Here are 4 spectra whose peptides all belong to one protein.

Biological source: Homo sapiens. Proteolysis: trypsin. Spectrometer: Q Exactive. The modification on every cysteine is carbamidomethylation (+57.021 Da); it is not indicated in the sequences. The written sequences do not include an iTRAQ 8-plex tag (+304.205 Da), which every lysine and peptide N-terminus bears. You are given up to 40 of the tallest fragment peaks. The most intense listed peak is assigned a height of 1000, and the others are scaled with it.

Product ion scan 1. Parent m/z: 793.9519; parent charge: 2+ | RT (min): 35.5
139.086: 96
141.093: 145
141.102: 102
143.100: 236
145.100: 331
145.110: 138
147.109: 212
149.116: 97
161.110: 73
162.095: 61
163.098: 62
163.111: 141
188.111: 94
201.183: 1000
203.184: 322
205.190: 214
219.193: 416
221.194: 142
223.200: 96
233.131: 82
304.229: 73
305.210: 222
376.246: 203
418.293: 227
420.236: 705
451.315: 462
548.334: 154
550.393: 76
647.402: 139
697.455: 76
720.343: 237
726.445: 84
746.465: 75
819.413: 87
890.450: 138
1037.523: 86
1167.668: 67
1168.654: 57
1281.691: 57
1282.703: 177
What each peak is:
451.315,y_1 +K
550.393,y_2 +V
697.455,y_3 +F
1167.668,y_9
420.236,b_1 +D
720.343,b_5
819.413,b_6 +V
890.450,b_7 +A
1037.523,b_8 +F
305.210,whole tag
Possible peptides:
#1 DGAGDVAFVK - 99%

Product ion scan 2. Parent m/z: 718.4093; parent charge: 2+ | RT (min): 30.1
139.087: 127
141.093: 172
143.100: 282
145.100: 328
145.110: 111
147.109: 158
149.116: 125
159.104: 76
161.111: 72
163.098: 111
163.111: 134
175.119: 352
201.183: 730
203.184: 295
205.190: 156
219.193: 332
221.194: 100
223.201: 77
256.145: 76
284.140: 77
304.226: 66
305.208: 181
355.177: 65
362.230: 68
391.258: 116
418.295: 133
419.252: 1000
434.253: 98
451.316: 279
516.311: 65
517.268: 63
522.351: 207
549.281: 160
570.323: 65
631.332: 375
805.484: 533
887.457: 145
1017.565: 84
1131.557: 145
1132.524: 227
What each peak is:
451.316,y_1 +K
522.351,y_2 +A
805.484,y_4 +PW
1017.565,y_6 +PD
419.252,b_1 +N
516.311,b_2 +P
631.332,b_3 +D
391.258,a_1
355.177,int PWA
305.208,whole tag
Possible peptides:
#1 NPDPWAK - 98%

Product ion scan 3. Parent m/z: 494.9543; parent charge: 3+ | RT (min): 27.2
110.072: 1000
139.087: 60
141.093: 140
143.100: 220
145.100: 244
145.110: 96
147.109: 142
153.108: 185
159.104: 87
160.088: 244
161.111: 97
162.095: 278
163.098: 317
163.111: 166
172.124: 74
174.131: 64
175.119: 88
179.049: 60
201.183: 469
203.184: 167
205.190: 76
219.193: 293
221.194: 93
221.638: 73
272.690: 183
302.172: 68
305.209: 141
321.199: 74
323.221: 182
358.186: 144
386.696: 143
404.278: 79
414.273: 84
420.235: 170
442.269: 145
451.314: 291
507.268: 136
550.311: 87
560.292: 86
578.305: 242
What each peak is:
451.314,y_1 +K
420.235,b_1 +D
507.268,b_2 +S
578.305,b_3 +A
358.186,b_4^2 +H
386.696,b_5^2 +G
560.292,b_3-H2O
550.311,a_3
110.072,imm(H)
305.209,whole tag
Possible peptides:
#1 DSAHGFLK - 99%

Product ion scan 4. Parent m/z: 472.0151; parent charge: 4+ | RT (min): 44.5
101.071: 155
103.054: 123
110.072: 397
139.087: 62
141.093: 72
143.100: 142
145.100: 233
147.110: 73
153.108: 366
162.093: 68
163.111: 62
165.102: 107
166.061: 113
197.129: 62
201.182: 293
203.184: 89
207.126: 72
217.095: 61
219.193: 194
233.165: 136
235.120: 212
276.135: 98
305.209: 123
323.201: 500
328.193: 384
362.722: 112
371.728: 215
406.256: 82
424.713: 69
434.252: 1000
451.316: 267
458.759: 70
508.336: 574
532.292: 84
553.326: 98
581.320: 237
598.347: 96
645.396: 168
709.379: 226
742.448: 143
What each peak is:
451.316,y_1 +K
508.336,y_2 +G
645.396,y_3 +H
323.201,y_3^2
742.448,y_4 +P
371.728,y_4^2
458.759,y_6^2 +SS
532.292,y_7^2 +F
434.252,b_1 +E
581.320,b_2 +F
709.379,b_3 +Q
406.256,a_1
553.326,a_2
235.120,int PH
276.135,int FQ
101.071,imm(Q)
110.072,imm(H)
305.209,whole tag
Possible peptides:
#1 EFQLFSSPHGK - 99%

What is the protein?
Serotransferrin (TF, P02787).

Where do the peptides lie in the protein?
DGAGDVAFVK (216-225), EFQLFSSPHGK (300-310), DSAHGFLK (316-323), NPDPWAK (565-571).

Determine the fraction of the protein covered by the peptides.
The peptides include 36 of the 698 residues of the protein (5%).